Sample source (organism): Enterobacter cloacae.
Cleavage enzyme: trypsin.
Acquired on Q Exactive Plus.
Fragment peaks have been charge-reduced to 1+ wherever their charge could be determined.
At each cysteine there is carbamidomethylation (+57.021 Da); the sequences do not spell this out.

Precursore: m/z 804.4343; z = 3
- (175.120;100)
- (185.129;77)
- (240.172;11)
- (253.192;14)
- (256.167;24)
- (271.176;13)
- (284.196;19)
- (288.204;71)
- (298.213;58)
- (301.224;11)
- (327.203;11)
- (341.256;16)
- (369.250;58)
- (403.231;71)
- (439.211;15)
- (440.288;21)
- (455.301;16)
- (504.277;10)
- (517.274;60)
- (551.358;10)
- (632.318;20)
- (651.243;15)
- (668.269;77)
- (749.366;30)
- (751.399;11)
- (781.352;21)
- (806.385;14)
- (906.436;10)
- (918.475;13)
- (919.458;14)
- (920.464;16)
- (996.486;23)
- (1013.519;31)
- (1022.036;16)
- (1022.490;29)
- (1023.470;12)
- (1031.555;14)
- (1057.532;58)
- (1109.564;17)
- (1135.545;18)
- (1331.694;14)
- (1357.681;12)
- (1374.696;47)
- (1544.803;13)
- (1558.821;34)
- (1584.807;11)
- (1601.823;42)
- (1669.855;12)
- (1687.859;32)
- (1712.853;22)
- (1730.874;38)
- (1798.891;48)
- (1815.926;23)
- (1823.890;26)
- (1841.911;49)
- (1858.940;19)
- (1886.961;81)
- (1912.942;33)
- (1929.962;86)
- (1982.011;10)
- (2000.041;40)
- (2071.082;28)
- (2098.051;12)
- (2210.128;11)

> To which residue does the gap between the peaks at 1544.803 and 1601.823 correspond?
Spacing 57.020 -> glycine (G), residue mass 57.021.

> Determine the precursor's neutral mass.
Subtract 1.00728 from the m/z and multiply the result by 3: 2410.281 Da.

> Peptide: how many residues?
22 residues in total.

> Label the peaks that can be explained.
175.120 y1 +R; 504.277 y4 +SIE; 749.366 y6 +NM; 920.464 y7 +K(carb); 1057.532 y8 +H; 1374.696 y11 +GFI; 1544.803 y13 +GI; 1601.823 y14 +G; 1730.874 y15 +E; 1858.940 y16 +Q; 1929.962 y17 +A; 1022.036 y18++ +L; 185.129 b2 +LA; 298.213 b3 +I; 369.250 b4 +A; 1357.681 y11-NH3; 1584.807 y14-NH3; 1712.853 y15-H2O; 1841.911 y16-NH3; 1912.942 y17-NH3; 1013.519 y18-NH3++; 2210.128 y20-NH3; 341.256 a4; 256.167 internal AIA

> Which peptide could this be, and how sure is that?
LAIALAQEGGIGFIHK(carb)NMSIER, 90%

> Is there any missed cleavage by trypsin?
Missed cleavages: none.

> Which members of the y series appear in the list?
y1, y4, y6, y7, y8, y11, y13, y14, y15, y16, y17 and y18.

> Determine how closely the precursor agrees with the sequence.
From the calculated m/z, 804.4336, an error of +0.8 ppm follows.

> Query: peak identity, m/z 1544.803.
The peak at m/z 1544.803 is y13: the last 13 residues (GIGFIHKNMSIER), charge 1+.